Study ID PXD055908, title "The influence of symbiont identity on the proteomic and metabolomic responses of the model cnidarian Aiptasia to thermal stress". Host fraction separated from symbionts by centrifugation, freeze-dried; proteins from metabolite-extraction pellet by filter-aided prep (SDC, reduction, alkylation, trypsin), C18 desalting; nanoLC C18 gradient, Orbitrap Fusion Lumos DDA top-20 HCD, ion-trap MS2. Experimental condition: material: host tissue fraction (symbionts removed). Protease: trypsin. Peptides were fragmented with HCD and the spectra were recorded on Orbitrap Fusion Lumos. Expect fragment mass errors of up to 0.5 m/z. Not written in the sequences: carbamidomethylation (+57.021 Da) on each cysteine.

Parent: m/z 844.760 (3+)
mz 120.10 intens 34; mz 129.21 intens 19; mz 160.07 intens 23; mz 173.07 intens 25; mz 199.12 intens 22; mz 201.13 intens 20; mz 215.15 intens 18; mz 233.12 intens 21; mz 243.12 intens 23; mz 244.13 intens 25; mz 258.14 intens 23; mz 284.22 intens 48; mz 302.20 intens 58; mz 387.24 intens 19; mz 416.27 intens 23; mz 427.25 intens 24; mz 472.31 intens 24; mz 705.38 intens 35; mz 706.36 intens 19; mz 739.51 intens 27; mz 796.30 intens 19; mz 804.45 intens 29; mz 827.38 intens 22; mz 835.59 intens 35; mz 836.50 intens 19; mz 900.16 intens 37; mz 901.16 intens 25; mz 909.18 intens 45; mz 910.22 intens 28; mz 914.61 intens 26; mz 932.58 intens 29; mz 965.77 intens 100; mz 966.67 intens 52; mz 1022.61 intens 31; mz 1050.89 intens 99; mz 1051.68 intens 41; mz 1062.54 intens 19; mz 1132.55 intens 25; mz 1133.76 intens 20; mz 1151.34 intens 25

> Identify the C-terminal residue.
R, that is, arginine.

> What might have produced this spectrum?
MTSIGILEPLTDEAEKVCEQLR, probability 99%

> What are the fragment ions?
mz,ion
965.77,y16(2+)
1050.89,y18(2+)
302.20,b3-18 or b6(2+)
909.18,y15(2+)
900.16,y15-18(2+)
835.59,y14-18(2+)
705.38,y5
932.58,y7
804.45,y6
739.51,y12(2+)
1132.55,y9
472.31,b5-18
416.27,y3
827.38,b8-18
233.12,b2
796.30,y13(2+)
706.36,y5 isotope
215.15,b2-18

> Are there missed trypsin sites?
Uncut after K16; total 1.

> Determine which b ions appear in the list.
b2.

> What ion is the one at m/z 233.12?
Peak m/z 233.12 -> b2: the first 2 residues (MT), charge 1+.

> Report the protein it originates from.
TROVE domain-containing protein (A0A913XWV1), residues 298 to 319.